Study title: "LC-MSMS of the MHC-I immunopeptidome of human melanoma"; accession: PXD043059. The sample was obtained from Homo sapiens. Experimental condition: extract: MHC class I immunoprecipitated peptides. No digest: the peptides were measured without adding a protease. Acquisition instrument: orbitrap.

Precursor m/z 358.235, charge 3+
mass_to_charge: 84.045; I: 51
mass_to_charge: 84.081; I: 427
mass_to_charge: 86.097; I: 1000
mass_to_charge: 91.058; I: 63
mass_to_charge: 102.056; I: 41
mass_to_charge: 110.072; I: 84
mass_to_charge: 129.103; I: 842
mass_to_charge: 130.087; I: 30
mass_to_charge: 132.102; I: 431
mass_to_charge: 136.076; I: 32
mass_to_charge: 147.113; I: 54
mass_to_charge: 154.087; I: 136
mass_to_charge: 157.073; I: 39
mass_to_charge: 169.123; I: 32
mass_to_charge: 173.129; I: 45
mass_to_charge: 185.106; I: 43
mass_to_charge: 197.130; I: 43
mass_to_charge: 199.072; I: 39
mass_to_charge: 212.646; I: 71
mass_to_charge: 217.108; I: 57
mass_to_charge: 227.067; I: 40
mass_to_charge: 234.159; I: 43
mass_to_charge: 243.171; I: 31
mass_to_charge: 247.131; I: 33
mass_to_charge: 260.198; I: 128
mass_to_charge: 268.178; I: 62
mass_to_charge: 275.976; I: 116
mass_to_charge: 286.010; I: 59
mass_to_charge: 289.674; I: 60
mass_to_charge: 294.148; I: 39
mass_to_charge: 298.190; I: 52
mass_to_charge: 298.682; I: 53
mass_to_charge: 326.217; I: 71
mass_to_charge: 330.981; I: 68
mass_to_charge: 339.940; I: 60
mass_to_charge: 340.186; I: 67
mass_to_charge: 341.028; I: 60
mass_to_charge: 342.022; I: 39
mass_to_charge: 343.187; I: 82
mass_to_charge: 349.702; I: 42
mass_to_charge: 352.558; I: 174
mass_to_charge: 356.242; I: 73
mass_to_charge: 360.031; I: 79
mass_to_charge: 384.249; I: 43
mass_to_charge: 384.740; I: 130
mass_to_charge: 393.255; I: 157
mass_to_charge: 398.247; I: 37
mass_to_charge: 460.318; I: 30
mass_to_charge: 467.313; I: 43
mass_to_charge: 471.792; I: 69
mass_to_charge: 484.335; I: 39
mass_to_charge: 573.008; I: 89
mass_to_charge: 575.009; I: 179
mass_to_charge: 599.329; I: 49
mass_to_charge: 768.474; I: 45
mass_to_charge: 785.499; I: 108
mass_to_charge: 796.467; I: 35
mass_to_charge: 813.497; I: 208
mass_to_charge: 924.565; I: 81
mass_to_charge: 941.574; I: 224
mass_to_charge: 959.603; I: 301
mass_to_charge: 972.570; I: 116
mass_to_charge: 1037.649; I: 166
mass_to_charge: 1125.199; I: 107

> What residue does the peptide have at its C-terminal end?
L/I, leucine or isoleucine.

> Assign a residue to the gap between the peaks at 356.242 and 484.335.
Here the gap is 128.093, a match for lysine (K) with its residue mass of 128.095.

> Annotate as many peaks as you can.
84.045 → Imm-E-H2O
84.081 → Imm-K-NH3
86.097 → Imm-L/I
102.056 → Imm-E
132.102 → y1
234.159 → b4-NH3²⁺
243.171 → y2-NH3
260.198 → y2
268.178 → b2-NH3
298.190 → b5-H2O²⁺
298.682 → b5-NH3²⁺
352.558 → precursor-NH3³⁺
356.242 → b3
398.247 → b7-H2O²⁺
460.318 → y4
467.313 → b4-NH3
484.335 → b4
785.499 → a7
796.467 → b7-NH3
813.497 → b7
924.565 → b8-NH3

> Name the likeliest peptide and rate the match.
KRAKESIKL
ID confidence: 0.99